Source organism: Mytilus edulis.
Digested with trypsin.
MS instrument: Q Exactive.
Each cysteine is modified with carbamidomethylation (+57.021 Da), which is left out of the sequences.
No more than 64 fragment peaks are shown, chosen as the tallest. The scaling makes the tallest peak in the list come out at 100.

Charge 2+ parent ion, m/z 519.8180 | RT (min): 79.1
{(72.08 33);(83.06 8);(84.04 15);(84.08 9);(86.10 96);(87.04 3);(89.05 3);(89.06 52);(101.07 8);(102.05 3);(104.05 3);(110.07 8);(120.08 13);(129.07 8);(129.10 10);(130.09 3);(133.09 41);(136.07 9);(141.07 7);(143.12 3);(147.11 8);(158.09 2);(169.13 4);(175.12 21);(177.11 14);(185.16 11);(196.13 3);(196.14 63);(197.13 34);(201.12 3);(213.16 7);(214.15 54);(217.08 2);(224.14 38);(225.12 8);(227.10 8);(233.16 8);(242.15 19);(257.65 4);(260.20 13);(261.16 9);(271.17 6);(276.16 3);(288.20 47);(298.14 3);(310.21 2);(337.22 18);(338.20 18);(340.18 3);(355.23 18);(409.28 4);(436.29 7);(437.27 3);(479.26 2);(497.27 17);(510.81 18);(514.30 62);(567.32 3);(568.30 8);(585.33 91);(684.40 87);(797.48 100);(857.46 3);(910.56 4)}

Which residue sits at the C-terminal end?
That is arginine (R).

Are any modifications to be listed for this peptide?
No modifications to list.

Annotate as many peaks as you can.
y1+: 175.12
y2+: 288.20
y4+: 514.30
y4++: 257.65
y5+: 585.33
y6+: 684.40
y7+: 797.48
b2+: 242.15
b3+: 355.23
y1-NH3+: 158.09
y2-NH3+: 271.17
y4-NH3+: 497.27
y5-H2O+: 567.32
y5-NH3+: 568.30
b2-H2O+: 224.14
b2-NH3+: 225.12
b3-H2O+: 337.22
b3-NH3+: 338.20
b4-H2O+: 436.29
b4-NH3+: 437.27
a1+: 101.07
a2+: 214.15
p-H2O++: 510.81
int LV-CO: 185.16
int LV: 213.16
int PE: 227.10
int APE: 298.14
int PEL: 340.18
imm(V): 72.08
imm(E-H2O): 84.04
imm(L/I): 86.10
imm(E): 102.05

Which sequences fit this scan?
{"QLLVAPELR": "99%"}

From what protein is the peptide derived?
Major facilitator superfamily (MFS) profile domain-containing protein (MEDL_19721, A0A8S3REW9), residues 309 to 317.

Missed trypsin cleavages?
Missed sites: 0.